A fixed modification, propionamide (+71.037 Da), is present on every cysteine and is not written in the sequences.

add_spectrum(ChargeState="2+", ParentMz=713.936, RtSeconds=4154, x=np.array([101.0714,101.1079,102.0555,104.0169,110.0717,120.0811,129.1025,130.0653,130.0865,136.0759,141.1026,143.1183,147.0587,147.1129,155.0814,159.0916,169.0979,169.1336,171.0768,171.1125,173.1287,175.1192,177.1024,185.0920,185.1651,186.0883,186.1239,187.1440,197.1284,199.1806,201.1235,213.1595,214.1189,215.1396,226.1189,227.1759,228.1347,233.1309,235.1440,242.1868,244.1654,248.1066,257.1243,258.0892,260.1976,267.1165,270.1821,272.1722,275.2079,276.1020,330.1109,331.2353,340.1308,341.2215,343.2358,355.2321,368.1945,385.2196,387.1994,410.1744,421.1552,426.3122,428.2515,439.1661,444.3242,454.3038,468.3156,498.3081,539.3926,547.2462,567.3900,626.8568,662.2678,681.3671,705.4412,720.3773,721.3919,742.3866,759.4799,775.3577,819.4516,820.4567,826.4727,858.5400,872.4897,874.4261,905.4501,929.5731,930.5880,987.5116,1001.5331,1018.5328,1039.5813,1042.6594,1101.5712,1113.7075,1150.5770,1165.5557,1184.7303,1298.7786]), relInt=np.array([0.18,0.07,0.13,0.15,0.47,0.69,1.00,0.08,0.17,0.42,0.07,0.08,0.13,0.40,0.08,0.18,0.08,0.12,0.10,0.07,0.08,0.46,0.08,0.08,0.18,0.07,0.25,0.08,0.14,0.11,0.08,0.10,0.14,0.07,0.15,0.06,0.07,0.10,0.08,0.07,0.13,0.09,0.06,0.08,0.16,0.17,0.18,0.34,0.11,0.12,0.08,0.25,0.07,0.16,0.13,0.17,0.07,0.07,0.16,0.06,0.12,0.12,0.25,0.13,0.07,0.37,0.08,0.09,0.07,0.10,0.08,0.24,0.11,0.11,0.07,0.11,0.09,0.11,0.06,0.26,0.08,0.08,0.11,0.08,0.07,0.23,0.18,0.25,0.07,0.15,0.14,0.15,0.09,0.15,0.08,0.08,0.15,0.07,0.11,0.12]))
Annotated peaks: {"147.11": "y1 +K", "275.21": "y2 +K", "759.48": "y6", "858.54": "y7 +V", "929.57": "y8 +A", "1042.66": "y9 +I", "1113.71": "y10 +A", "1184.73": "y11 +A", "1298.78": "y12 +N", "385.22": "b4", "498.31": "b5 +I", "1039.58": "b10", "129.10": "y1-H2O", "130.09": "y1-NH3", "226.12": "b2-NH3", "368.19": "b4-NH3", "101.11": "a1", "102.06": "imm E"}
Proposed peptide: KNAAIAVLEELKK
Reliability: strong
Modifications: none | Theoretical neutral mass: 1425.8555 Da | Backbone bonds with an ion: 10 of 12 | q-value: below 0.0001 | Source protein: Double-stranded RNA-binding protein Staufen homolog 1 (STAU1, O95793) | Protein positions: 239-251 | Taxon: Homo sapiens | Precursor neutral mass: 1425.857 Da

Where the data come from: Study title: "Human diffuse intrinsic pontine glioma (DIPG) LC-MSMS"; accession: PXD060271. Sampled organism(s): Homo sapiens. The peptides result from digestion with trypsin. Fragmentation by HCD; spectra measured on Q Exactive HF.